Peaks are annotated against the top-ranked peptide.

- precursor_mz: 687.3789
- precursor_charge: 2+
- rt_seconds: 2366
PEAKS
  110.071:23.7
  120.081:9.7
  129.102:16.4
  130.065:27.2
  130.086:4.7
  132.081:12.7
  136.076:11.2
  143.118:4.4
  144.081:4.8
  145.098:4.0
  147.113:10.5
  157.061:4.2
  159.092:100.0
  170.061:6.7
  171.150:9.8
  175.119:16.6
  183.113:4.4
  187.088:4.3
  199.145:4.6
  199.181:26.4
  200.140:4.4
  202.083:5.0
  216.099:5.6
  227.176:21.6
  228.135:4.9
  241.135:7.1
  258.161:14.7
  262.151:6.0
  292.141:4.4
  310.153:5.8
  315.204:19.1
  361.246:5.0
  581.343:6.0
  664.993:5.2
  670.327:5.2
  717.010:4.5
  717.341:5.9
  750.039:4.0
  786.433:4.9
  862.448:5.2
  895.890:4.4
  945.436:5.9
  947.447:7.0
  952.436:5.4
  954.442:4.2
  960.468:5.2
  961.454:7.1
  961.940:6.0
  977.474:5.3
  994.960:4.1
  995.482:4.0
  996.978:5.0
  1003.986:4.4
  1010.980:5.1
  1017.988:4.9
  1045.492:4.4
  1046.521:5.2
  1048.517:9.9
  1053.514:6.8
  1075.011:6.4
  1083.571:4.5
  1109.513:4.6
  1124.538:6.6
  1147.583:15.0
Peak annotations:
| m/z | ion |
|---|---|
| 147.11 | y1 |
| 361.25 | y3 |
| 862.45 | y8 |
| 977.47 | y9 |
| 1048.52 | y10 |
| 1147.58 | y11 |
| 227.18 | b2 |
| 129.10 | y1-H2O |
| 130.09 | y1-NH3 |
| 960.47 | y9-NH3 |
| 199.18 | a2 |
Proposed peptide: IIVADGTEDVTIK (prob. 99%)
PTMs: none
Formula: C60H104N14O22
Precursor mass error: -1.2 ppm
Intensity explained: 21%
Backbone bonds with an ion: 6 of 12
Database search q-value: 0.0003
Measured neutral mass: 1372.743 Da
Residues whose order the peaks leave open: G6-V10, T11-I12

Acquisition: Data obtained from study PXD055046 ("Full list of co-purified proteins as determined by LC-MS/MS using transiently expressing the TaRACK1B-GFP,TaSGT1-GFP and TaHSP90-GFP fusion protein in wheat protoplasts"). The sample was sourced from Triticum aestivum. Sample conditions: material: protoplasts; genotype: transient expression of TaSGT1-GFP; treatment: bait TaSGT1-GFP; time: 16 h after transfection; extract: immunoprecipitation eluate. Cleavage enzyme: trypsin. The method of fragmentation was HCD.